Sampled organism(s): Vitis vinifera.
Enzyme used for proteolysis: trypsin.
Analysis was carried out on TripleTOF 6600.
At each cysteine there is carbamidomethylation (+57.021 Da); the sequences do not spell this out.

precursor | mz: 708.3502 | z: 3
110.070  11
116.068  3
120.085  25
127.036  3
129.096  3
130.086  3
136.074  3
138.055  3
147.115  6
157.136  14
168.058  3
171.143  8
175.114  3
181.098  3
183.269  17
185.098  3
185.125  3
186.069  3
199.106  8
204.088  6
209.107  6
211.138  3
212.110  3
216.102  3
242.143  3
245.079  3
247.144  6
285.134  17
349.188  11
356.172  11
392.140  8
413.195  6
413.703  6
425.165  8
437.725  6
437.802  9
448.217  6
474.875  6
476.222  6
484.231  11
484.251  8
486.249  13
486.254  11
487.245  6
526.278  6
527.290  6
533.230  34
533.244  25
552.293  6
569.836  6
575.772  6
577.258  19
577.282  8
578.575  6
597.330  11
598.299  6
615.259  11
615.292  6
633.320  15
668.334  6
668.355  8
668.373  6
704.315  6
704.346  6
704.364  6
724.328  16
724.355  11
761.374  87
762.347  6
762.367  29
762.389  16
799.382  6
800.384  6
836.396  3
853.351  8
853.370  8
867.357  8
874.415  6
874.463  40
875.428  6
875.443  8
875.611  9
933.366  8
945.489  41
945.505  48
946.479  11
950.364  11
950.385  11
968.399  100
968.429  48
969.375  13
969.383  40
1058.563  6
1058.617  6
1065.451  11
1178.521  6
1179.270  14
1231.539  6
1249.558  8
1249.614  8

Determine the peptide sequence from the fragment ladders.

Neutral precursor mass: 2122.029 Da, from m/z 708.3502 at charge 3+.

Beginning at water plus a proton (19.018), read the y ions from the C-terminus:
y1 147.115: +128.097 = K
y3 349.188: +202.073 = a gap that could be A + M, or D + S
y4 486.249: +137.061 = H
y5 633.320: +147.071 = F
y6 704.346: +71.026 = A
y7 761.374: +57.028 = G
y8 874.463: +113.089 = L/I
y9 945.505: +71.042 = A
From the last y ion to the intact peptide (MH+): 1177.53 = unidentified residues

b series, N-terminal end first, starting from the mass of a proton (1.007):
b2 199.106: +198.099 = a gap that could be P + T
b ion 577.258: +378.152 = unidentified residues
b ion 724.328: +147.070 = F
b ion 853.370: +129.042 = E
b ion 968.399: +115.029 = D
b ion 1065.451: +97.052 = P
b ion 1178.521: +113.070 = L/I
b ion 1249.558: +71.037 = A

Result: [198.099][378.152]FEDPLALGAFH[202.073]K, incomplete where a mass is shown. Any L could be I.

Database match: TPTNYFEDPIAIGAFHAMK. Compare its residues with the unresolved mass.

The gap of 198.099 is TP, calculated 198.100.
The gap of 378.152 is TNY, calculated 378.154.
The gap of 202.073 is AM, calculated 202.078.
Calculated mass 2122.019 Da; observed 2122.029 Da.

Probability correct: 98%
Fragment ions: 110.070 [H immonium]; 130.086 [y1-17]; 136.074 [Y immonium]; 147.115 [y1]; 181.098 [b2-18]; 199.106 [b2]; 349.188 [y3]; 356.172 [internal AFH]; 392.140 [internal FED]; 413.195 [internal GAFH]; 437.725 [y8^2]; 486.249 [y4]; 487.245 [y4+i]; 577.258 [b5]; 633.320 [y5]; 704.346 [y6]; 724.328 [b6]; 761.374 [y7]; 762.367 [y7+i]; 762.389 [y7+i]; 853.370 [b7]; 874.463 [y8]; 945.505 [y9]; 950.385 [b8-18]; 968.399 [b8]; 1058.563 [y10]; 1065.451 [b9]; 1178.521 [b10]; 1231.539 [b11-18]; 1249.558 [b11]